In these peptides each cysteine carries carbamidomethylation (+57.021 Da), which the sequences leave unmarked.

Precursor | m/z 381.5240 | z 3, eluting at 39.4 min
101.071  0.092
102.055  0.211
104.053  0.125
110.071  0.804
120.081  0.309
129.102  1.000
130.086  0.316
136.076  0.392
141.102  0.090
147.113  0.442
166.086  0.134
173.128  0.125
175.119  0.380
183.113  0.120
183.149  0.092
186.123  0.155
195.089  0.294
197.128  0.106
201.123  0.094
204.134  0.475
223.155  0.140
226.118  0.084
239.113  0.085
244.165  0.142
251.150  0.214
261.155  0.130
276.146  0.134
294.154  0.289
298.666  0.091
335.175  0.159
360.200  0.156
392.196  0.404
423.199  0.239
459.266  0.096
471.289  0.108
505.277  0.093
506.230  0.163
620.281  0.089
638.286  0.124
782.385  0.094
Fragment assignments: 102.055 immonium E, 104.053 immonium M, 110.071 immonium H, 129.102 y1-H2O+, 130.086 y1-NH3+, 147.113 y1+, 186.123 y2-H2O+, 195.089 b2+, 204.134 y2+, 276.146 b3-H2O+, 294.154 b3+, 335.175 y3+, 392.196 y4+, 423.199 b4+, 505.277 y5+, 506.230 b5-H2O+, 620.281 b6-H2O+, 638.286 b6+
Proposed peptides:
  HGVETNLGMGK (0.99)
Mods: none
Calculated monoisotopic mass: 1141.5550 Da
Mass error: -4.2 ppm
Share of listed intensity explained: 63%
Bond coverage: 8 of 10
Protein: Malate dehydrogenase (DPMN_015917, A0A9D4S426)

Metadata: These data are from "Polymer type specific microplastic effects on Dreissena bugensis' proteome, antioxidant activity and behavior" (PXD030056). Material from Dreissena rostriformis bugensis was analysed. The sample: material: digestive gland. Protein cleavage by trypsin. Note that the instrument was Q Exactive HF-X.